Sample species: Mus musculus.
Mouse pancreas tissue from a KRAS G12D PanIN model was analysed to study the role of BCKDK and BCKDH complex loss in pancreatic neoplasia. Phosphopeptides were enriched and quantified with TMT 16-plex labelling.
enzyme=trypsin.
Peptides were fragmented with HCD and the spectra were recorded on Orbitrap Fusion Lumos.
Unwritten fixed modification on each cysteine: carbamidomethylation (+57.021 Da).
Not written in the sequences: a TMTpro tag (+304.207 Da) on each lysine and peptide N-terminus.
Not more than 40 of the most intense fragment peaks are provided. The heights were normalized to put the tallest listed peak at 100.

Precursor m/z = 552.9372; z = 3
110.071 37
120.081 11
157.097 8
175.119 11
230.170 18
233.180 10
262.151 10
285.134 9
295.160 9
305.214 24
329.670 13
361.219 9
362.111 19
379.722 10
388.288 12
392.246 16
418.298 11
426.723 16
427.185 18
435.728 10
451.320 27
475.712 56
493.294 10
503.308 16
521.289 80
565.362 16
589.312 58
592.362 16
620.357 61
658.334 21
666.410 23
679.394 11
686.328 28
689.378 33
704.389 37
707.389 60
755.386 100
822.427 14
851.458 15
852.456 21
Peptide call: SEVSPPS[+79.9663]PMVSR (almost certain, 99%)
Modifications: phosphorylation on S7; Elemental formula: C61[13C]7H115N16[15N]2O25PS; Calculated mass: 1655.7915 Da; Explained intensity: 66%; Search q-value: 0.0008; Termini: one end was not made by the enzyme; Residues the ladder does not order: P6-S7, P8-M9
Explained peaks: 175.119 [y1], 262.151 [y2], 361.219 [y3], 589.312 [y5], 295.160 [y5++], 427.185 [y7++], 475.712 [y8++], 392.246 [b1], 521.289 [b2], 620.357 [b3], 707.389 [b4], 658.334 [y6-H3PO4], 329.670 [y6-H3PO4++], 755.386 [y7-H3PO4], 426.723 [y8-H3PO4++], 689.378 [b4-H2O], 493.294 [a2], 592.362 [a3], 679.394 [a4], 362.111 [internal PPS[+79.9663]], 305.214 [tag ion]